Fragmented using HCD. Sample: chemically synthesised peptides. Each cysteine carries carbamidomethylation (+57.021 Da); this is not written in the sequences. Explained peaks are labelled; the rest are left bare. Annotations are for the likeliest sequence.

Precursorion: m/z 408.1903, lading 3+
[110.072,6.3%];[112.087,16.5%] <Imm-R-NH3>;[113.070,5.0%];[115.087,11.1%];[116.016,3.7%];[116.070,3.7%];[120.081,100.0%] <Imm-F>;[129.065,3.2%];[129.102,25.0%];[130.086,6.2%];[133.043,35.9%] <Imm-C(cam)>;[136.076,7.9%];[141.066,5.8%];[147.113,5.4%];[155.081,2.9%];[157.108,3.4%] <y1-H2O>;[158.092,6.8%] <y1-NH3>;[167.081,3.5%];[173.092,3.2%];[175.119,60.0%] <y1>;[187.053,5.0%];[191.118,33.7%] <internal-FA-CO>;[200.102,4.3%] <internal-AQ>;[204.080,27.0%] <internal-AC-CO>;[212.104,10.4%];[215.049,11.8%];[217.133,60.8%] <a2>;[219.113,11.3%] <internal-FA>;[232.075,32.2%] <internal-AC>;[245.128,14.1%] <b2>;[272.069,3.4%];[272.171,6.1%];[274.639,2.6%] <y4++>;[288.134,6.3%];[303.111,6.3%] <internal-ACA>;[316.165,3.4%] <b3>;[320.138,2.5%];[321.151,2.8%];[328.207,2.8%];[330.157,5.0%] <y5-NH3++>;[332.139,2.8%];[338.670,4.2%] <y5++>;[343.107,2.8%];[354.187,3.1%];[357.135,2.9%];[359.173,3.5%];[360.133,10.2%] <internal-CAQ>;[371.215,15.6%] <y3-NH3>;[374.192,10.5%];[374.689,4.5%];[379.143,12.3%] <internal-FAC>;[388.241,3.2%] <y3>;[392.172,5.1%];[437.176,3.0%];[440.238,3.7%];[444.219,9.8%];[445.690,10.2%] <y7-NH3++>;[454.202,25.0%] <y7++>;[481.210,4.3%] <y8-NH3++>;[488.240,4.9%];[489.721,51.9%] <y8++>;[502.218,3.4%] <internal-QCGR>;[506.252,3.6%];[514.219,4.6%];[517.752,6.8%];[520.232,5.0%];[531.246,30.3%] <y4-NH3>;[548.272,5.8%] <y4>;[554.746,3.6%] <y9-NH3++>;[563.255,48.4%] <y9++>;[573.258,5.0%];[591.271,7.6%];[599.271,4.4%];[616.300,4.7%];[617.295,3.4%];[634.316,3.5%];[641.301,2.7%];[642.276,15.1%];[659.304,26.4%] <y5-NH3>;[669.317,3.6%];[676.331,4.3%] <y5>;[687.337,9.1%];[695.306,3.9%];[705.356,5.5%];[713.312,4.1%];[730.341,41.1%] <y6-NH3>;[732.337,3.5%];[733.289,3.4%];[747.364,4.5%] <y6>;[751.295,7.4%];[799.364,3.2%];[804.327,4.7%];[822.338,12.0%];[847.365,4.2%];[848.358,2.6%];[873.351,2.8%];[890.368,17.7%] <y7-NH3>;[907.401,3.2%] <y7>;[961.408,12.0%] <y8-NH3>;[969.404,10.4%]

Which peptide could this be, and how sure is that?
PFACAQCGRR
Estimated confidence: 99%

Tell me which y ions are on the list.
y1, y3, y4, y5, y6, y7, y8 and y9.

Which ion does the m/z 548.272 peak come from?
The ion at m/z 548.272 is y4, corresponding to the last 4 residues (CGRR), charge 1+.

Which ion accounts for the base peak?
m/z 120.081 is due to Imm-F, that is, the immonium ion of phenylalanine.